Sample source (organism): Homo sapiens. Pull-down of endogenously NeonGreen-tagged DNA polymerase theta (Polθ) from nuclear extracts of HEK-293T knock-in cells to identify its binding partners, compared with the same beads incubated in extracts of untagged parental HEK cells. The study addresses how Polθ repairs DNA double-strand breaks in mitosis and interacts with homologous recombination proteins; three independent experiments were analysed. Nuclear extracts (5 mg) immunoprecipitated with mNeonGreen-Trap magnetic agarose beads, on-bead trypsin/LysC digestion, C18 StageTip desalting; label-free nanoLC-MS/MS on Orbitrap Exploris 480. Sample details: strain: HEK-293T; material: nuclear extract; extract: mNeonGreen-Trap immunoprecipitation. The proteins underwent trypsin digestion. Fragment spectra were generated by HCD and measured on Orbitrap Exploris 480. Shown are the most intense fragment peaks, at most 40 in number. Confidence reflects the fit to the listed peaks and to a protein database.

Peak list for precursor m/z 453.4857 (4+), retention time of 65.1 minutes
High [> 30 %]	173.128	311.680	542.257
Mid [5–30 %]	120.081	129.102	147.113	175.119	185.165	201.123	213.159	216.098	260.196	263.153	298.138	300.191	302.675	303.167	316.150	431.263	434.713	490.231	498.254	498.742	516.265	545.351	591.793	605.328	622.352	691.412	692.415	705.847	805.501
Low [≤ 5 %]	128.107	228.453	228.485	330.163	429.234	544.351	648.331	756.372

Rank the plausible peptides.
SIVTDLVSQMDPHGRR
Chance of being right: 99%
Competing matches: none

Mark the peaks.
175.119: y1 +R; 263.153: y4(2+) +HGR; 622.352: y5 +P; 311.680: y5(2+); 434.713: y7(2+) +MD; 498.742: y8(2+) +Q; 542.257: y9(2+) +S; 591.793: y10(2+) +V; 648.331: y11(2+) +L; 705.847: y12(2+) +D; 756.372: y13(2+) +T; 201.123: b2 +SI; 300.191: b3 +V; 516.265: b5 +TD; 605.328: y5-17; 303.167: y5-17(2+); 490.231: y8-17(2+); 498.254: b5-18; 173.128: a2; 185.165: IV-28 internal; 213.159: IV internal; 216.098: SQ internal; 298.138: VTD-18 internal; 316.150: VTD internal; 330.163: TDL internal; 429.234: IVTD internal

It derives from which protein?
Dynamin-like GTPase OPA1, mitochondrial (OPA1, O60313), residues 446 to 461.